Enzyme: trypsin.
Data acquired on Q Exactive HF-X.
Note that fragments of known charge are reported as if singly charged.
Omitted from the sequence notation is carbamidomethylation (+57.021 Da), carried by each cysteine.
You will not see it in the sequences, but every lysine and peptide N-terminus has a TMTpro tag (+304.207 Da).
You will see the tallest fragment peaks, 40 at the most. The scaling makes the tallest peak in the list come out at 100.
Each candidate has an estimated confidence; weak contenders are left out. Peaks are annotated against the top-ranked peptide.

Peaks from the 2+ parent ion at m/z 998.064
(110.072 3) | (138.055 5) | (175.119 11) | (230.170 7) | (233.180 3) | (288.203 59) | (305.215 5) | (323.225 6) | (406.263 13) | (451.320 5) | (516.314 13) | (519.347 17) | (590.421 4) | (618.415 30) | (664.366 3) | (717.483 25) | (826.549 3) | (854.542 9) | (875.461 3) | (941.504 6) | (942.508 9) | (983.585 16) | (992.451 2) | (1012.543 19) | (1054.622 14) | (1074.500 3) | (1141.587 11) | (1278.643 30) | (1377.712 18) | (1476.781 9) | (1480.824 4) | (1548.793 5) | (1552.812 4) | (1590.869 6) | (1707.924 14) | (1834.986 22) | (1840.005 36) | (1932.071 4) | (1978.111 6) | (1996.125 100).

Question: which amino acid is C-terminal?
The residue is arginine (R).

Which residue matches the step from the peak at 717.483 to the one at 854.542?
The two peaks differ by 137.059; this matches histidine (H), residue mass 137.059.

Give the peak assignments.
imm(H) (110.072); y1 (175.119); y2 (288.203); whole tag (305.215); b1 (406.263); y4 (516.314); b2 (519.347); a3 (590.421); b3 (618.415); b4 (717.483); a5 (826.549); b5 (854.542); y9 (941.504); b6 (983.585); y10 (1012.543); b7 (1054.622); y11 (1141.587); y12 (1278.643); y13 (1377.712); y14 (1476.781); b14 (1707.924)

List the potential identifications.
  TLVVHEAPAAADLDIR | 99%

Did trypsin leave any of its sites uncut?
None.

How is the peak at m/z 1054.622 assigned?
Ion: b7. m/z: 1054.622. Corresponds to the first 7 residues (TLVVHEA), charge 1+.

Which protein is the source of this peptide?
Myosin-binding protein C, cardiac-type-like (LOC103067958, A0A9F2R9T7), residues 253 to 268.

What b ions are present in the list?
b1, b2, b3, b4, b5, b6, b7 and b14.